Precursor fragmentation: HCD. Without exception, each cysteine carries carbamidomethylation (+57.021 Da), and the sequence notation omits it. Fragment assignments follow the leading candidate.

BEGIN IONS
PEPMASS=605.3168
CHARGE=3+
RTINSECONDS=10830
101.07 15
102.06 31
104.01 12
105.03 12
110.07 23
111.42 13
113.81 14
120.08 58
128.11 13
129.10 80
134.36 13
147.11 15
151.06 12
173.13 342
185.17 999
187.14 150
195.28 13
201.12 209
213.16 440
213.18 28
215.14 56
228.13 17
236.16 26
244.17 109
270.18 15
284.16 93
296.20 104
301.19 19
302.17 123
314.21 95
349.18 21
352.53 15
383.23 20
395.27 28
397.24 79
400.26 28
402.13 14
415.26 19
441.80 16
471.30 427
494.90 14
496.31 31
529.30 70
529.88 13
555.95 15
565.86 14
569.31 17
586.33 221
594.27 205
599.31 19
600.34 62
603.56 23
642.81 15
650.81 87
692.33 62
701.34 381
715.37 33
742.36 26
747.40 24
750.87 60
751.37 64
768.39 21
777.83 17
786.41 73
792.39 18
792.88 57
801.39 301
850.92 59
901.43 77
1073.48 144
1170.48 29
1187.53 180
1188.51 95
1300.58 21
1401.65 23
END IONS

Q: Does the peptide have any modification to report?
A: Yes, it is modified: deamidation on N13.

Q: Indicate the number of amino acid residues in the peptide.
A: 17 residues.

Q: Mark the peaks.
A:
  147.11 y1 +K
  244.17 y2 +P
  400.26 y3 +R
  471.30 y4 +A
  236.16 y4^2
  586.33 y5 +N[+0.9840]
  715.37 y6 +E
  786.41 y7 +A
  901.43 y8 +D
  1073.48 y10 +GD
  1187.53 y11 +N
  594.27 y11^2
  650.81 y12^2 +I
  1401.65 y13 +T
  701.34 y13^2
  750.87 y14^2 +V
  801.39 y15^2 +T
  850.92 y16^2 +V
  213.16 b2 +IV
  314.21 b3 +T
  129.10 y1-18
  569.31 y5-17
  349.18 y6-18^2
  692.33 y13-18^2
  742.36 y14-17^2
  792.39 y15-18^2
  792.88 y15-17^2
  296.20 b3-18
  395.27 b4-18
  496.31 b5-18
  185.17 a2
  599.31 prec-18^3
  173.13 int. VT-28
  187.14 int. TI-28
  201.12 int. VT
  215.14 int. TI
  228.13 int. IN
  284.16 int. TVT-18
  302.17 int. TVT
  402.13 int. NGDD
  415.26 int. TVTI
  102.06 imm E
  751.37 y14^2 iso1

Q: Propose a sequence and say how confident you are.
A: {"IVTVTINGDDAEN[+0.9840]ARPK": "99%"}

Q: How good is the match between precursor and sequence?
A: The m/z should be 605.3145 in theory, so the error is +3.8 ppm.

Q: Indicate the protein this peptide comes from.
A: ADP-sugar pyrophosphatase (NUDT5, Q9UKK9), residues 143 to 159.

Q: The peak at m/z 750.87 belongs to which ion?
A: At m/z 750.87 the ion is y14^2, which denotes the last 14 residues (VTINGDDAENARPK), charge 2+.